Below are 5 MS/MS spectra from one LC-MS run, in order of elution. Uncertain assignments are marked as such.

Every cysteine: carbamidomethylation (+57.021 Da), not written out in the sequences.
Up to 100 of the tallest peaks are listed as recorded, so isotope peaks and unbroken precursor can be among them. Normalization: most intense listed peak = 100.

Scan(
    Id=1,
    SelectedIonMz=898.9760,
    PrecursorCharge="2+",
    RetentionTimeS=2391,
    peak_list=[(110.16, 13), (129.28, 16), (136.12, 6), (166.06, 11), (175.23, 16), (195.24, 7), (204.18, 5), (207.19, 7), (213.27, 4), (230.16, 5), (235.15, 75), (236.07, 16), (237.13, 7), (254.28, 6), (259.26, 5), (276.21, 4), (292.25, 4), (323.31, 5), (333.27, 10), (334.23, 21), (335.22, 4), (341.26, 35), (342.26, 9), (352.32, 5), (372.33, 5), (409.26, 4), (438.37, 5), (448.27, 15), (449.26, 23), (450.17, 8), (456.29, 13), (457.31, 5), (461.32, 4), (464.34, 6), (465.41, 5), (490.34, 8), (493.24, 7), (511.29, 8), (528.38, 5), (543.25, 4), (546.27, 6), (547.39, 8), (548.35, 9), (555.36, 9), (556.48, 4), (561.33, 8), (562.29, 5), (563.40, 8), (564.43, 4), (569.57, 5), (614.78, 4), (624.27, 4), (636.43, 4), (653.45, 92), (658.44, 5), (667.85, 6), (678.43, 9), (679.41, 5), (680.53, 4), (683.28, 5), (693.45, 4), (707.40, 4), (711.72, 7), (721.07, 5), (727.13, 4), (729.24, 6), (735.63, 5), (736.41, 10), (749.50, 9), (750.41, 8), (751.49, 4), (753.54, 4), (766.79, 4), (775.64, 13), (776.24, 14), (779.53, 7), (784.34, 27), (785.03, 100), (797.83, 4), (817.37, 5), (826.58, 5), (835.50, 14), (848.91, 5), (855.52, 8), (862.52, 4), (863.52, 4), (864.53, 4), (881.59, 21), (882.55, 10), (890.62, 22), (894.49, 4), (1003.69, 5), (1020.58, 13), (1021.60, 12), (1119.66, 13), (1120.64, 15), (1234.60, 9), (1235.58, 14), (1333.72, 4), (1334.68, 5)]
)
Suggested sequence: TKPHVN(+0.98)VGTIGHVDHGK
ID confidence: 0.40
Could also be: none of these, 0.60
Assignments:
  204.18 y2
  341.26 y3
  456.29 y4
  555.36 y5
  862.52 y8
  1020.58 y10
  1119.66 y11
  1234.60 y12
  1333.72 y13
  784.34 y15^2
  230.16 b2
  464.34 b4
  563.40 b5
  678.43 b6
  129.28 y1-18
  323.31 y3-18
  775.64 y15-18^2
  213.27 b2-17
  546.27 b5-17
  749.50 y7 or a7
  110.16 imm(H)
  457.31 y4 M+1
  556.48 y5 M+1
  679.41 b6 M+1

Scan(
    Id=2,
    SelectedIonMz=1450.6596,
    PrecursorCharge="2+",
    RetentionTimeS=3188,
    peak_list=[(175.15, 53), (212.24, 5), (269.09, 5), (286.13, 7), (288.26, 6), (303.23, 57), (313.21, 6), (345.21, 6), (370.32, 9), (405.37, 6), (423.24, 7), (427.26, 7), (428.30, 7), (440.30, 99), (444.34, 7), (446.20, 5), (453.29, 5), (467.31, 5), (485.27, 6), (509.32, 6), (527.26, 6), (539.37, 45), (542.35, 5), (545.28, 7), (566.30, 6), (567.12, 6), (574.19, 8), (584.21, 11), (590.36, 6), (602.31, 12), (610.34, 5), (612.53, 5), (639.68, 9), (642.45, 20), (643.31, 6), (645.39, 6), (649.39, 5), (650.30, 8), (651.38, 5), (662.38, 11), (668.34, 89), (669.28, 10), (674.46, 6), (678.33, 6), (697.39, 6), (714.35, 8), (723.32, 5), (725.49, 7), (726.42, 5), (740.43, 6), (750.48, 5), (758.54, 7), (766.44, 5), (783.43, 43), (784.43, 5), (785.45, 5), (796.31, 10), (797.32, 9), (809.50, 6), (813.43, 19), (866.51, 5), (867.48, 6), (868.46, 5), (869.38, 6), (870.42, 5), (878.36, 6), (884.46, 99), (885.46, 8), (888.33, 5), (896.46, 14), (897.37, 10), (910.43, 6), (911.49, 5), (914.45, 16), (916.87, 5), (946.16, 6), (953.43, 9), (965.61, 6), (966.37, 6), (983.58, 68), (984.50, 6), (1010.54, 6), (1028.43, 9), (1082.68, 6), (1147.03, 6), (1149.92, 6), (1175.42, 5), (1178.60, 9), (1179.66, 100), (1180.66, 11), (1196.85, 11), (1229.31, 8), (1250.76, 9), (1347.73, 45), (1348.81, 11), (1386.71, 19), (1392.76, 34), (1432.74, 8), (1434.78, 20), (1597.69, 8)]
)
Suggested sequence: VGN(+0.98)GDTGPNTGGM(+15.99)GAYSPAPVVTDEVHQR
ID confidence: 0.90
Could also be: -
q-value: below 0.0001
Assignments:
  175.15 y1
  303.23 y2
  440.30 y3
  539.37 y4
  668.34 y5
  783.43 y6
  884.46 y7
  983.58 y8
  1082.68 y9
  1179.66 y10
  1250.76 y11
  1347.73 y12
  1434.78 y13
  1597.69 y14
  1178.60 y23^2
  1229.31 y24^2
  444.34 b5
  545.28 b6
  602.31 b7
  813.43 b9
  914.45 b10
  1028.43 b12
  1175.42 b13
  286.13 y2-17
  423.24 y3-17
  650.30 y5-18
  766.44 y6-17
  866.51 y7-18
  867.48 y7-17
  427.26 b5-17
  527.26 b6-18
  584.21 b7-18
  796.31 b9-17
  896.46 b10-18
  953.43 b11-18
  1010.54 b12-18
  785.45 a9
  669.28 y5 M+1
  784.43 y6 M+1
  885.46 y7 M+1
  984.50 y8 M+1
  1180.66 y10 M+1
  1348.81 y12 M+1

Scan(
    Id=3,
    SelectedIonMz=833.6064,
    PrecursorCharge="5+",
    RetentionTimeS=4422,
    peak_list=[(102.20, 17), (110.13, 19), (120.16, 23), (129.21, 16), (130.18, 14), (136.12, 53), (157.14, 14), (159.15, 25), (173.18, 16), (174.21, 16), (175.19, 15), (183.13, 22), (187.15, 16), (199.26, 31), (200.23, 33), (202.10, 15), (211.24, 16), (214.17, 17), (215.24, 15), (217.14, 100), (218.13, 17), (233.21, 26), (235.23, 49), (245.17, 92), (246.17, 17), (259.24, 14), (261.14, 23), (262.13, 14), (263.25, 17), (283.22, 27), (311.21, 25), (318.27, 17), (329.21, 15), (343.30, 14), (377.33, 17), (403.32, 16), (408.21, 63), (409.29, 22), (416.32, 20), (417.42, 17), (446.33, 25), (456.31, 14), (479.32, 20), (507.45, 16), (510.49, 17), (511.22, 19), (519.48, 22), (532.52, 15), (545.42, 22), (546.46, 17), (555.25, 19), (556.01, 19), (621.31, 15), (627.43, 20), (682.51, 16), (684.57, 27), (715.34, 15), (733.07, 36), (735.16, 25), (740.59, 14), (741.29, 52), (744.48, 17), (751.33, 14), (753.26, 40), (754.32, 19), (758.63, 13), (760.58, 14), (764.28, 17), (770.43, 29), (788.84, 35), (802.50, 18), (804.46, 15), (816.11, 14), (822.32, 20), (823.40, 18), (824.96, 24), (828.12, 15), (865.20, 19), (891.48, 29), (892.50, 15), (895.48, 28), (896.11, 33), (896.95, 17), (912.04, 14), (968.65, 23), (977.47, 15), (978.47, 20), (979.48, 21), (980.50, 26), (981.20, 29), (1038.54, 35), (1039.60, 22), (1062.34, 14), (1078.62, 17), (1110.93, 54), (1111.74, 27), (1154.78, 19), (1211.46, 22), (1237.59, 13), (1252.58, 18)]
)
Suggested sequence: YPTAGSSSASEAQPFYVNSPYGITLAHN(+0.98)GNLTNAHELRK
ID confidence: 0.80
Could also be: YPTAGSSSASEAQPFYVNSPYGITLAHNGN(+0.98)LTNAHELRK, 0.10; YPTAGSSSASEAQPFYVNSPYGITLAHNGNLTN(+0.98)AHELRK, 0.05
The site of the modification is ambiguous.
Assignments, assuming the first:
  416.32 y3
  545.42 y4
  682.51 y5
  753.26 y6
  968.65 y8
  1252.58 y11
  1062.34 y19^2
  1110.93 y20^2
  1211.46 y22^2
  261.14 b2
  217.14 b4^2
  751.33 b8
  822.32 b9
  1038.54 b11
  1237.59 b13
  233.21 a2
  110.13 imm(H)
  120.16 imm(F)
  136.12 imm(Y)
  754.32 y6 M+1
  1039.60 b11 M+1

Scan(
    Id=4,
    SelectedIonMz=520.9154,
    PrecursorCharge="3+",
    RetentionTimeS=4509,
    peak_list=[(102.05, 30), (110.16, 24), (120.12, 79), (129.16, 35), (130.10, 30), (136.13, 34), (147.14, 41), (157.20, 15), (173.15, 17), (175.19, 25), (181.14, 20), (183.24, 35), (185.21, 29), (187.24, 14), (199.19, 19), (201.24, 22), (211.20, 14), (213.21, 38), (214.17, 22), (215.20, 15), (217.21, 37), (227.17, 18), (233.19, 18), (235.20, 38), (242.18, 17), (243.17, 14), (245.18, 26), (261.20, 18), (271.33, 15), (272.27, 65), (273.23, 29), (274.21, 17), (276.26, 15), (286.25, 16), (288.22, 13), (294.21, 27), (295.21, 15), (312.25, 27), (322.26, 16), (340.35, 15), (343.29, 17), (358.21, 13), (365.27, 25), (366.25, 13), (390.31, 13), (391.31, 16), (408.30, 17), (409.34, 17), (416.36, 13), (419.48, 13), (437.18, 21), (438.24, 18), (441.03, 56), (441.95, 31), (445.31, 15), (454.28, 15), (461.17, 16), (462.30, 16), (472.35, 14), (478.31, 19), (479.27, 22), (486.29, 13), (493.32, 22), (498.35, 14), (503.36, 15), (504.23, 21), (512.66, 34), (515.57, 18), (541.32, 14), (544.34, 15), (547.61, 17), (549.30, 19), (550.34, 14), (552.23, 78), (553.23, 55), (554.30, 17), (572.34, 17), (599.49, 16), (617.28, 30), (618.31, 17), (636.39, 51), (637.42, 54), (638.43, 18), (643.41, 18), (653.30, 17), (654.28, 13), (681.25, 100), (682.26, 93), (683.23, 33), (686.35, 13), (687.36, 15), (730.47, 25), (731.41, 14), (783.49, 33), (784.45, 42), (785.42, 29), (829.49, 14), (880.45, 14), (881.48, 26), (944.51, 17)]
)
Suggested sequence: (+26.02)-HASDDEPFSALAFK
ID confidence: 0.85
Could also be: none of these, 0.15
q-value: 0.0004
Assignments:
  147.14 y1
  294.21 y2
  365.27 y3
  183.24 y3^2
  478.31 y4
  549.30 y5
  636.39 y6
  783.49 y7
  880.45 y8
  441.03 y8^2
  235.20 b2
  322.26 b3
  437.18 b4
  552.23 b5
  681.25 b6
  129.16 y1-18
  136.13 a1
  653.30 a6
  110.16 imm(H)
  120.12 imm(F)

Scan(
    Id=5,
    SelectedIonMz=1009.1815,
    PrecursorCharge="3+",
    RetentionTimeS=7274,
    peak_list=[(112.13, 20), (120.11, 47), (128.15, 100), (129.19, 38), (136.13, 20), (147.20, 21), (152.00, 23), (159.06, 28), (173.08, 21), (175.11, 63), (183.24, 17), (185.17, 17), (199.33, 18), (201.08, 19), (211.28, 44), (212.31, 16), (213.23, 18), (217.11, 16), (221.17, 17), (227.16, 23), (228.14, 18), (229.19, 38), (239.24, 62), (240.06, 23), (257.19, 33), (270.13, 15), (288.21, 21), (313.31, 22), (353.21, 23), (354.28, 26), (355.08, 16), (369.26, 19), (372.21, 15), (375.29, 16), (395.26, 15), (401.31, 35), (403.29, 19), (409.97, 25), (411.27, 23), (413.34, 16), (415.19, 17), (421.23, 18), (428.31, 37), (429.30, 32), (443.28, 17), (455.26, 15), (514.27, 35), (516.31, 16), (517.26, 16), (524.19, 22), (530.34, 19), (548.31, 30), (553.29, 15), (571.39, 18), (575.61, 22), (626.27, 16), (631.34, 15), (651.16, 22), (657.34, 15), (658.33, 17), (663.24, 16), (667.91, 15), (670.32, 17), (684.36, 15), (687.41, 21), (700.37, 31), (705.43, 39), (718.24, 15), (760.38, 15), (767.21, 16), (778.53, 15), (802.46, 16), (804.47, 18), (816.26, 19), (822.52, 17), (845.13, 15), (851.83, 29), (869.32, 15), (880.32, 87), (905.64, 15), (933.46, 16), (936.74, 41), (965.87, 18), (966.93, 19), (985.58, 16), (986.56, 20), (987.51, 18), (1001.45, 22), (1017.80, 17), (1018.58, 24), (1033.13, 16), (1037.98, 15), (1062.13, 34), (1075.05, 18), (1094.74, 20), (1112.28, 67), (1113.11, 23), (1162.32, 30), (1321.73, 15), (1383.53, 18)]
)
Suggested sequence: (+42.01)-LTNGFEVTSYIGGEGHNLQEHSVILIR
ID confidence: 0.85
Could also be: none of these, 0.15
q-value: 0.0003
Assignments:
  175.11 y1
  288.21 y2
  401.31 y3
  514.27 y4
  700.37 y6
  1094.74 y9
  1321.73 y11
  851.83 y15^2
  880.32 y16^2
  936.74 y17^2
  1112.28 y20^2
  257.19 b2
  428.31 b4
  239.24 b2-18
  353.21 b3-18
  128.15 a1
  229.19 a2
  120.11 imm(F)
  136.13 imm(Y)

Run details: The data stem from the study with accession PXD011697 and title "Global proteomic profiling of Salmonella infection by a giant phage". The sample comes from Salmonella phage SPN3US. Conditions of this sample: material: cells; medium: M9CA medium with glucose. enzyme=trypsin. These spectra were measured on Orbitrap Fusion Lumos. Low-resolution MS/MS; allow 0.5 m/z on fragment masses.